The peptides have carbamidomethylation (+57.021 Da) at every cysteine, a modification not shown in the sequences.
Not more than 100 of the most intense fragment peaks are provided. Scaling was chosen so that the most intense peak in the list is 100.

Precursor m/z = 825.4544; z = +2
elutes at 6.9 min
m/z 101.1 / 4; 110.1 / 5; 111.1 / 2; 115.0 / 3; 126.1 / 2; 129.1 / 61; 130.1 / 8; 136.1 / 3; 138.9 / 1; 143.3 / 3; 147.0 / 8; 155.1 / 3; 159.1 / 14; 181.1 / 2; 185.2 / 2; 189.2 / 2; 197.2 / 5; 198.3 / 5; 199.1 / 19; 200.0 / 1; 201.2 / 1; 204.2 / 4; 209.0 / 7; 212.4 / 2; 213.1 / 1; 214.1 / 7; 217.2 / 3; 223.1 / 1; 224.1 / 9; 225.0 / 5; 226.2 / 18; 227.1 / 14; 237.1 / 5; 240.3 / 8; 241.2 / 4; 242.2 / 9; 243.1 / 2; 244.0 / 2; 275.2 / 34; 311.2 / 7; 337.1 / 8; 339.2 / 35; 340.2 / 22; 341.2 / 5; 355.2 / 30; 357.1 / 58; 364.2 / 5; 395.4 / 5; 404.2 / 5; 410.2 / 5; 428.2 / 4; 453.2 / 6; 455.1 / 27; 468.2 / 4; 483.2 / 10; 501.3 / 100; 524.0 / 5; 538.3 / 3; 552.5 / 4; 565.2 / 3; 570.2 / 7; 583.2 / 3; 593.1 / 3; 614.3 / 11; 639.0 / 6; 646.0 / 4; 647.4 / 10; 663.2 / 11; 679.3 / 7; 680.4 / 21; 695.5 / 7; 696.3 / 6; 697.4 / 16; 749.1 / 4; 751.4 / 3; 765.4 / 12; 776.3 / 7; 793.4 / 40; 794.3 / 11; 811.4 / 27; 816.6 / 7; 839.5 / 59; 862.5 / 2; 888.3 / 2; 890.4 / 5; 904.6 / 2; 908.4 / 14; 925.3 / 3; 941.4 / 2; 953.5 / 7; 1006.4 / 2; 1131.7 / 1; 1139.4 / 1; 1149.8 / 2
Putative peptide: KLDPGWNPQIPEKK
Assignment confidence: near certain, 99%
PTMs: none
Chemical formula: C76H120N20O21
Precursor mass error: +0.3 ppm
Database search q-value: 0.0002
Observed mass: 1648.894 Da
Peak annotations: {"101.1": "a(1)", "129.1": "y(1)-H2O", "147.0": "y(1)", "159.1": "imm. W", "224.1": "b(2)-H2O", "242.2": "b(2)", "275.2": "y(2)", "339.2": "b(3)-H2O", "357.1": "b(3)", "404.2": "y(3)", "483.2": "a(5) or y(4)-H2O", "501.3": "y(4)", "614.3": "y(5)", "647.4": "y(11)²⁺", "679.3": "b(6)-H2O", "680.4": "b(6)-NH3", "697.4": "b(6)", "793.4": "b(7)-H2O", "794.3": "b(7)-H2O 13C", "811.4": "b(7)", "839.5": "y(7)", "890.4": "b(8)-H2O", "908.4": "b(8)", "953.5": "y(8)"}

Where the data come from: Digested with trypsin. Tandem mass spectra were obtained on Orbitrap Fusion Lumos. Fragments were measured at unit resolution, so match them within 0.5 m/z.